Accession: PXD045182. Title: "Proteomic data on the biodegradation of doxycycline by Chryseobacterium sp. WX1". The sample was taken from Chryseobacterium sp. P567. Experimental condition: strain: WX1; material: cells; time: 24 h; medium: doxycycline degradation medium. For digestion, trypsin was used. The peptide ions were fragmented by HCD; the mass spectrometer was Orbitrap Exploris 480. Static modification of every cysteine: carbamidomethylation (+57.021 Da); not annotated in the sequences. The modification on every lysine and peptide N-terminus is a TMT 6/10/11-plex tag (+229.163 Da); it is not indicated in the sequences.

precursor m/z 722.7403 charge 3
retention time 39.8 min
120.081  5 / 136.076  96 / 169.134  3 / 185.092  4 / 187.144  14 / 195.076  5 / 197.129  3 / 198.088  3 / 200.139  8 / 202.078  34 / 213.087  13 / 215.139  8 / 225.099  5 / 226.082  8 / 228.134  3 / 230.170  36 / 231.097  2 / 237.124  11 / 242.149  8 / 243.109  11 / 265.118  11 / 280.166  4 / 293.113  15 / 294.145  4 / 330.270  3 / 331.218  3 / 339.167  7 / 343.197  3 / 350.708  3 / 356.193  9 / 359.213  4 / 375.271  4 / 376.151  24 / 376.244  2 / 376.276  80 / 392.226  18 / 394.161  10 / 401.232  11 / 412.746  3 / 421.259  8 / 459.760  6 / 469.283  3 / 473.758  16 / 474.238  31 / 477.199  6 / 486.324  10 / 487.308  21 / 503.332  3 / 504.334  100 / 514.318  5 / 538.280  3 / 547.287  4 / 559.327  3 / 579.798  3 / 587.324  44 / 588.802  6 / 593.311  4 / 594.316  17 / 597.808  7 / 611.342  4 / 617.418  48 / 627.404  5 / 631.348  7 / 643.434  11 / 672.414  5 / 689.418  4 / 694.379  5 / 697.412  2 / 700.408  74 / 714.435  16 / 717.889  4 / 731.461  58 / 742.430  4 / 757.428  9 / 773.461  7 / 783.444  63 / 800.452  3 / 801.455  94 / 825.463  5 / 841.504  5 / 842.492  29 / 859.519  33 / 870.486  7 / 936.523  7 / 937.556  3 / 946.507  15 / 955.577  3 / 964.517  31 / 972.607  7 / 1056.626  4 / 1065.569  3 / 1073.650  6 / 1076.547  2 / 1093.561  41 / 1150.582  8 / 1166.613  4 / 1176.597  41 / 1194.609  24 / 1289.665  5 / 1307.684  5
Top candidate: EDILTYETLQNLQK - secure
Mods: only the fixed ones | Molecular formula: C91[13C]8H162N20[15N]2O31 | Theoretical neutral mass: 2165.1985 Da | Intensity explained: 79% | Bonds covered: 13 of 13 | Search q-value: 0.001 | Source protein: Ribosome-binding ATPase YchF (ychF, A0A0N1KUG5) | Protein positions: 155-168 | Residues whose order the peaks leave open: none
Peak assignments: {"136.076": "Imm-Y", "187.144": "LT-CO internal", "197.129": "LT-H2O internal", "200.139": "NL-CO internal", "213.087": "ET-H2O internal", "215.139": "LT internal", "228.134": "NL internal", "230.170": "whole tag", "231.097": "ET internal", "237.124": "TY-CO internal", "242.149": "LQ internal", "243.109": "QN internal", "265.118": "TY internal", "293.113": "YE internal", "331.218": "a1", "343.197": "TLQ internal", "356.193": "LQN internal", "359.213": "b1", "376.151": "TYE-H2O internal", "376.276": "y1", "394.161": "TYE internal", "474.238": "b2", "486.324": "y2-H2O", "487.308": "y2-NH3", "504.334": "y2", "559.327": "a3", "587.324": "b3", "617.418": "y3", "672.414": "a4", "700.408": "b4", "714.435": "y4-NH3", "731.461": "y4", "773.461": "a5", "783.444": "b5-H2O", "801.455": "b5", "842.492": "y5-NH3", "859.519": "y5", "936.523": "a6", "946.507": "b6-H2O", "955.577": "y6-NH3", "964.517": "b6", "972.607": "y6", "1056.626": "y7-NH3", "1065.569": "a7", "1073.650": "y7", "1093.561": "b7", "1166.613": "a8", "1176.597": "b8-H2O", "1194.609": "b8", "1307.684": "b9"}